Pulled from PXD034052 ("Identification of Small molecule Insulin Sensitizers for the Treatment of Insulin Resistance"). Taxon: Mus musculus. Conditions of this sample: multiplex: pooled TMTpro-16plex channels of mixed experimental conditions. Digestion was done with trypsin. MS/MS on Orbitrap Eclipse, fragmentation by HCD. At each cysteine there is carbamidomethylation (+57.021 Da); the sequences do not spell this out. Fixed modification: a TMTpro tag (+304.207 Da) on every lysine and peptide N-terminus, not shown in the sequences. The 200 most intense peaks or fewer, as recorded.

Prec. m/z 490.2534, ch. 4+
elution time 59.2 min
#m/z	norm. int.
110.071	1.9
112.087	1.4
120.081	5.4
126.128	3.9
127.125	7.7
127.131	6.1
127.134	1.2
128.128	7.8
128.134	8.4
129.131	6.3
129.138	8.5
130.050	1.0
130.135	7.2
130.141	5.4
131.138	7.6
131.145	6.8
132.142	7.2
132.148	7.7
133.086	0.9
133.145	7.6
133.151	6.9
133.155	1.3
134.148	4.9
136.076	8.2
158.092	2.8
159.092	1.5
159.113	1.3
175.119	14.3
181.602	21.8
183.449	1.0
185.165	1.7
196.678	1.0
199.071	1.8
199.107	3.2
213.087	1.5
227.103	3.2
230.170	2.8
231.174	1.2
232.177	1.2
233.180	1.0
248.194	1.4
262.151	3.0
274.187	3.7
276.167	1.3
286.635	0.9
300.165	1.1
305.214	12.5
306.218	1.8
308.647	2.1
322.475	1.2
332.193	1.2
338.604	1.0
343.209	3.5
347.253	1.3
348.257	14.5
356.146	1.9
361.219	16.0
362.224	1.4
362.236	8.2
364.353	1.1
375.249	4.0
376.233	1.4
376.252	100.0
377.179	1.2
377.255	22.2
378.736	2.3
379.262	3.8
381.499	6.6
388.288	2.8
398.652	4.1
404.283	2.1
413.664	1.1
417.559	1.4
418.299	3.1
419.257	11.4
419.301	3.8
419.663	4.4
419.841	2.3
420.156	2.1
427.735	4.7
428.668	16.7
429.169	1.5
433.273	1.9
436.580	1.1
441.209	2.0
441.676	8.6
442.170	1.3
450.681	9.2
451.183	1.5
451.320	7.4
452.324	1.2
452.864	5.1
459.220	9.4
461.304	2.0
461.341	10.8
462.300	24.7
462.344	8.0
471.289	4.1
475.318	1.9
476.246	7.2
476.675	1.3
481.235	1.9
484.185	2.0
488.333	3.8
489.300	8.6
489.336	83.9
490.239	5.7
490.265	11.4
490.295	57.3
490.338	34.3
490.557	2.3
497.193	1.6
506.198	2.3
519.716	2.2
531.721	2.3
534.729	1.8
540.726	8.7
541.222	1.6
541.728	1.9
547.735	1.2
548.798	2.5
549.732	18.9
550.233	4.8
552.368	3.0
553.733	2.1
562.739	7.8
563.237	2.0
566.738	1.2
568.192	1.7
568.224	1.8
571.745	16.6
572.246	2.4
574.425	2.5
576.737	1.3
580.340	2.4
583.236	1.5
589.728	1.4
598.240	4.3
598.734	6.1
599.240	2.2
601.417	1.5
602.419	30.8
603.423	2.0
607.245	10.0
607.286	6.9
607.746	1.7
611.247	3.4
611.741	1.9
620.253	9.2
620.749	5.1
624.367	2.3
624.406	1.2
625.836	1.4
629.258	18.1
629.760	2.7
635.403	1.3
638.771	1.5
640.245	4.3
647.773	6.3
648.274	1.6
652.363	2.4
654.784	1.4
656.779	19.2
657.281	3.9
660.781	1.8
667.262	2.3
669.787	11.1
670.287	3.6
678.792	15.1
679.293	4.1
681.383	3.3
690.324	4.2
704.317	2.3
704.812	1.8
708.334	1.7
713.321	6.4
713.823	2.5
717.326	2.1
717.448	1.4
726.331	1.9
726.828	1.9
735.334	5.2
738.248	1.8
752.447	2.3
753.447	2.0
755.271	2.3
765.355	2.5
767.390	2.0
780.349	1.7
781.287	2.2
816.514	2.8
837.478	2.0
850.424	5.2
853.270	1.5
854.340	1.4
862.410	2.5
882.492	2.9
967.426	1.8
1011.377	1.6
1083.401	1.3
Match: AILVDLEPGTMDSVR with a calcium ion in place of two protons (+37.947 Da); the site is not settled
Estimated confidence: fairly high, 90%
Close rivals: none close
Precursor neutral mass: 1956.984 Da
Marked peaks: 112.087 immonium R-NH3, 126.128 reporter, 127.125 reporter, 127.131 reporter, 127.134 reporter, 128.128 reporter, 128.134 reporter, 129.131 reporter, 129.138 reporter, 130.135 reporter, 130.141 reporter, 131.138 reporter, 131.145 reporter, 132.142 reporter, 132.148 reporter, 133.145 reporter, 133.151 reporter, 133.155 reporter, 134.148 reporter, 158.092 y1-NH3+, 175.119 y1+, 274.187 y2+, 305.214 tag ion, 306.218 tag ion M+1, 343.209 y3-H2O+, 348.257 a1+, 361.219 y3+, 362.224 y3+ M+1, 376.252 b1+, 377.255 b1+ M+1, 459.220 y4-NH3+, 461.341 a2+, 476.246 y4+, 506.198 y9-H2O++, 562.739 y10-H2O++, 563.237 y10-H2O++ M+1, 571.745 y10++, 572.246 y10++ M+1, 574.425 a3+, 602.419 b3+, 603.423 b3+ M+1, 607.286 y5+, 620.253 y11-H2O++, 629.258 y11++, 629.760 y11++ M+1, 669.787 y12-H2O++, 670.287 y12-H2O++ M+1, 678.792 y12++, 679.293 y12++ M+1, 690.324 y6-H2O+, 708.334 y6+, 726.331 y13-H2O++, 726.828 y13-NH3++, 735.334 y13++, 765.355 y7+, 816.514 b5+, 862.410 y8+